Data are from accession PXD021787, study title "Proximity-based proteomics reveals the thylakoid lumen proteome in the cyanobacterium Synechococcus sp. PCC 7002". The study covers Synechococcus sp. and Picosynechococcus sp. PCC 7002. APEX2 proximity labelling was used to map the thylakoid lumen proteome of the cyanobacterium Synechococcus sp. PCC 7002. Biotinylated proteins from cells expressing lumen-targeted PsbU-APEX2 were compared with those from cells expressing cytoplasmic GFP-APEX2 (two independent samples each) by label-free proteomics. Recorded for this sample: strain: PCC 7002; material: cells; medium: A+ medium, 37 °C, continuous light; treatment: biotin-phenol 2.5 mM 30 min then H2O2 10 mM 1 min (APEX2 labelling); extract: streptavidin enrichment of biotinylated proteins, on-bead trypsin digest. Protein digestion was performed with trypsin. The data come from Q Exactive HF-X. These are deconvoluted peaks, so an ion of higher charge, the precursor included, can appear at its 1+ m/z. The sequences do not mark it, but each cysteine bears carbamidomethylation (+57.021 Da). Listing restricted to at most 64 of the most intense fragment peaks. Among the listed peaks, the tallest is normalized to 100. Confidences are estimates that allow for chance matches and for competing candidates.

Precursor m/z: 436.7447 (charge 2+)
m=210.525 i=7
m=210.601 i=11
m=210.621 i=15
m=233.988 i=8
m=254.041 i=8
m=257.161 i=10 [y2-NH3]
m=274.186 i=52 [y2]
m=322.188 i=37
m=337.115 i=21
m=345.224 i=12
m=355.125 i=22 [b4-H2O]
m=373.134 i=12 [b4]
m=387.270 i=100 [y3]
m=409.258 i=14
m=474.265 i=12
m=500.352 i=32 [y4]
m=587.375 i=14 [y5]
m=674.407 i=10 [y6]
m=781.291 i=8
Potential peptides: {"[Gln->pyro-Glu]-QSSSLIVR": "98%"}
Mods: cyclisation to pyroglutamate on the N-terminus
Chemical formula: C37H65N11O13
Calculated monoisotopic mass: 871.4763 Da
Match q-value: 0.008
Source protein: Large ribosomal subunit protein uL2 (rplB, B1XJT6)
Precursor neutral mass: 871.475 Da